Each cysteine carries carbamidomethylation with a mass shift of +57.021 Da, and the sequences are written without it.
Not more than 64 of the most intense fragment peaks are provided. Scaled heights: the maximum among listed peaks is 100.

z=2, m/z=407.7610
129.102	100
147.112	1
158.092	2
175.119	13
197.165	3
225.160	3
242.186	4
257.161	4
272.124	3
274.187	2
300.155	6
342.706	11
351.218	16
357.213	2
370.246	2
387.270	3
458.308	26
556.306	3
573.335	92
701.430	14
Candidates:
#1 LKDALVR (confidence 99%)
Chemical formula: C36H67N11O10
Share of listed intensity explained: 66%
Bond coverage: 6 of 6
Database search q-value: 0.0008
Annotated peaks: 158.09 = y(1)-NH3, 175.12 = y(1), 225.16 = b(2)-NH3, 242.19 = b(2), 257.16 = y(2)-NH3, 274.19 = y(2), 300.16 = int(DAL), 342.71 = y(6)-NH3^2+, 351.22 = y(6)^2+, 357.21 = b(3), 370.25 = y(3)-NH3, 387.27 = y(3), 458.31 = y(4), 556.31 = y(5)-NH3, 573.34 = y(5), 701.43 = y(6)

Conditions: The sample comes from Homo sapiens. Recorded for this sample: run type: fraction series; material: kidney cortex biopsy, pooled; fraction: gel slice 06. Cleaved with trypsin. Instrument used: Q Exactive HF.